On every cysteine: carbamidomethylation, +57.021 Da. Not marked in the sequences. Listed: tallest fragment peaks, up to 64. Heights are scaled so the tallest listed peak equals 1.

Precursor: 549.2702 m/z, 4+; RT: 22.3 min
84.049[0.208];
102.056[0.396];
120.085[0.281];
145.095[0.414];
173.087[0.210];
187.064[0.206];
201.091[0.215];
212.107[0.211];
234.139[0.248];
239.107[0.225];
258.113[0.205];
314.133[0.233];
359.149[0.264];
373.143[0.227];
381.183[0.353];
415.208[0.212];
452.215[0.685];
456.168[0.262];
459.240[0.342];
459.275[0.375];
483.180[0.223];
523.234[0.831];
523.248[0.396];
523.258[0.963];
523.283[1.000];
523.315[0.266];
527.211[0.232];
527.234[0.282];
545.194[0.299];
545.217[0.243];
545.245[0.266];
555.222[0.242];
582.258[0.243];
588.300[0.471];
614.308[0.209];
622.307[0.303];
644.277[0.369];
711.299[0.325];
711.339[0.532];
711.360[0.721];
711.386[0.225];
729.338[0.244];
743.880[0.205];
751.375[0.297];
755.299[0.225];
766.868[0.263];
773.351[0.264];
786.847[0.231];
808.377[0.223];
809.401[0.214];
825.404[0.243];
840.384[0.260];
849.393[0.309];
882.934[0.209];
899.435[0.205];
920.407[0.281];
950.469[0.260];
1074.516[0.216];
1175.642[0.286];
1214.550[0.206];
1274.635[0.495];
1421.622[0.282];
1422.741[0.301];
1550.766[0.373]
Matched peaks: 234.139: y(2)+ +SK, 381.183: y(3)+ +M[Oxidation], 452.215: y(4)+ +A, 523.258: y(5)+ +A, 622.307: y(6)+ +V, 808.377: y(8)+ +DA, 1074.516: y(10)+ +HE, 1274.635: y(12)+ +VT, 1421.622: y(13)+ +F, 711.339: y(13)++, 1550.766: y(14)+ +E, 825.404: y(15)++ +V, 882.934: y(16)++ +D, 173.087: b(2)+ +AT, 359.149: b(4)+ +GE, 545.217: b(6)+ +AD, 644.277: b(7)+ +V, 773.351: b(8)+ +E, 920.407: b(9)+ +F, 786.847: b(15)++, 766.868: y(14)-H2O++, 212.107: b(3)-H2O+, 527.211: b(6)-H2O+, 755.299: b(8)-H2O+, 145.095: a(2)+, 201.091: int EA, 258.113: int GEA, 483.180: int THED, 102.056: Imm-E
Candidate: ATGEADVEFVTHEDAVAAM[Oxidation]SK (0.99)
Molecular formula: C92H144N24O36S
Calculated mass: 2192.9896 Da
Error: +28.3 ppm
Share of listed intensity explained: 46%
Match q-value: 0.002
Precursor neutral mass: 2193.052 Da

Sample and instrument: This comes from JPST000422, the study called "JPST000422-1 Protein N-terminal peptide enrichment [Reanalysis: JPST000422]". Development of CHAMP, a method enriching protein N-terminal peptides by TrypN digestion followed by strong cation exchange chromatography without chemical derivatization. These runs are gradient SCX fractions of TrypN-digested HEK293T cell lysate peptides, each analysed by nanoLC-MS/MS to map where N-terminal and internal peptides elute. The sample: run type: fraction series; organism: Homo sapiens; strain: HEK293T; material: cells; extract: TrypN digest, SCX salt gradient fractionation; fraction: SCX fraction 26. Enzyme: trypsin. The instrument in this experiment was Orbitrap Fusion Lumos.